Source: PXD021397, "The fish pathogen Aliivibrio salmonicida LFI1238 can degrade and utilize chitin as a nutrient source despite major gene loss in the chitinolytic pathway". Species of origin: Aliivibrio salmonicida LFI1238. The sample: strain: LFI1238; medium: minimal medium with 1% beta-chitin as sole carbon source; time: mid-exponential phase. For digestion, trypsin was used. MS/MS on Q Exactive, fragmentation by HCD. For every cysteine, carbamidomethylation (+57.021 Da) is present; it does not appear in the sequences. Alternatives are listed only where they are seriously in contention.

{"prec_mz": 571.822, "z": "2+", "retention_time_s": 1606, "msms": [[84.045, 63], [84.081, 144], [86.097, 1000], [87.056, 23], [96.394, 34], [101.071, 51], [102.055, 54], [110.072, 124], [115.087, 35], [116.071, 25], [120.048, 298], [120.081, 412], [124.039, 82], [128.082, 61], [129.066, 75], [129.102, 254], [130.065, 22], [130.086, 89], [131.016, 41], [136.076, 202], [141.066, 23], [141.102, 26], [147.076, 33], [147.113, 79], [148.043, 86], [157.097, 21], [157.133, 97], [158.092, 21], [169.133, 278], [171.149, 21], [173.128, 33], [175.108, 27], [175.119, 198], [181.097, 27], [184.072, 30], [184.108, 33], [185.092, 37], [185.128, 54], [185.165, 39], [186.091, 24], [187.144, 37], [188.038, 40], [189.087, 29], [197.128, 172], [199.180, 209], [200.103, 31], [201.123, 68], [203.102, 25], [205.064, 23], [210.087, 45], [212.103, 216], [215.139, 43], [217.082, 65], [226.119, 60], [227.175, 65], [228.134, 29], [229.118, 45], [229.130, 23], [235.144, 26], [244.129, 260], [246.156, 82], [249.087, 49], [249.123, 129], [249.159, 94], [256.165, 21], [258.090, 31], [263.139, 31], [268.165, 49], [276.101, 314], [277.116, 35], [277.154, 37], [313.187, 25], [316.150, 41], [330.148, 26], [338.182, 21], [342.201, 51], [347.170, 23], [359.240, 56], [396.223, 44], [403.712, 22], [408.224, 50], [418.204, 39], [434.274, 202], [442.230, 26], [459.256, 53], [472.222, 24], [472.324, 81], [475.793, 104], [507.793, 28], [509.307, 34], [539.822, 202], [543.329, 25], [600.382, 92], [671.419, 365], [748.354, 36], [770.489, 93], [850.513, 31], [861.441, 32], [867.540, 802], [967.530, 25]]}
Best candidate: AGM(ox)PVAQLLAR
Assignment confidence: secure
Theoretical neutral mass: 1141.6278 Da
Explained intensity: 47%
Bond coverage: 9 of 10
Protein match: Tryptophan synthase alpha chain (trpA, B6EJA2)
Position in protein: 189-199
Observed mass: 1141.629 Da
Order not fixed by the main ion series: A1-G2
Fragment ions: 175.119 is y1 | 246.156 is y2 | 359.240 is y3 | 472.324 is y4 | 600.382 is y5 | 671.419 is y6 | 770.489 is y7 | 867.540 is y8 | 434.274 is y8++ | 507.793 is y9++ | 129.066 is b2 | 276.101 is b3 | 472.222 is b5 | 158.092 is y1-NH3 | 229.130 is y2-NH3 | 850.513 is y8-NH3 | 475.793 is y9-CH4SO++ | 212.103 is b3-CH4SO | 258.090 is b3-H2O | 408.224 is b5-CH4SO | 101.071 is a2 | 539.822 is p-CH4SO++ | 268.165 is internal PVA | 313.187 is internal AQL | 396.223 is internal PVAQ | 509.307 is internal PVAQL | 84.045 is immonium Q-NH3 | 86.097 is immonium L/I